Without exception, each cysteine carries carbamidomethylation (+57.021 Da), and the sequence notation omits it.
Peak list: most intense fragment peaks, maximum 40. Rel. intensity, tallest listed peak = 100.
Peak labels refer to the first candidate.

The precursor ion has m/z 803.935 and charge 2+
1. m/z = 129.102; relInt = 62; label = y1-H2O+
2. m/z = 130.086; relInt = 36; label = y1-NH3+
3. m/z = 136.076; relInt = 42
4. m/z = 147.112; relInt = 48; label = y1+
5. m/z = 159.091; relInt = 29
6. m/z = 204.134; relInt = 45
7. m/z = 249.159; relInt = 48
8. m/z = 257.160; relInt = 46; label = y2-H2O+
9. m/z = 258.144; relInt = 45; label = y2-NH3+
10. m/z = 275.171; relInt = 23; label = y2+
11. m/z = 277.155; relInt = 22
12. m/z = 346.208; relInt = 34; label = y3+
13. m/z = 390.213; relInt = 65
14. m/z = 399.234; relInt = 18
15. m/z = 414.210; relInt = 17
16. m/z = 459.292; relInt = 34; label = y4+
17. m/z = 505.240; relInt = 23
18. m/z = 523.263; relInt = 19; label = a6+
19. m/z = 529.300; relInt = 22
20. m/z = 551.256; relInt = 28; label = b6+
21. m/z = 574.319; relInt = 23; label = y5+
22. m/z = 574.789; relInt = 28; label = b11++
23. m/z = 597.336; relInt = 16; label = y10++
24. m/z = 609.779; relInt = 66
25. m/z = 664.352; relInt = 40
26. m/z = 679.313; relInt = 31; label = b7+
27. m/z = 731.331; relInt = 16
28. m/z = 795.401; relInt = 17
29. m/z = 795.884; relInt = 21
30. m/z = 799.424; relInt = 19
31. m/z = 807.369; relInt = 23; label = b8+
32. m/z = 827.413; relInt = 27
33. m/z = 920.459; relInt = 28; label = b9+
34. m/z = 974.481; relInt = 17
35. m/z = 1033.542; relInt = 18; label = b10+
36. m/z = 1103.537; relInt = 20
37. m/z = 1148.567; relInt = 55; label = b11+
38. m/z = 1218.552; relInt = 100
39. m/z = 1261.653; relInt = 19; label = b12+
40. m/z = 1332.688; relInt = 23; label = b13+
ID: AGGVEHQQLLDLAQK 0.99
Modified residues: none; Formula: C69H115N21O23; Intensity explained: 49%; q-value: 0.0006; Protein match: Cytochrome b-c1 complex subunit 1, mitochondrial (Uqcrc1, Q9CZ13); Protein positions: 234-248; Observed mass: 1605.855 Da; Termini: one end was not made by the enzyme; Order taken from the database: A1-E5

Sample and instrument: Species sampled: Mus musculus. Sample details: genotype: wild type. Digestion: trypsin. Fragment spectra were generated by HCD and measured on Q Exactive Plus.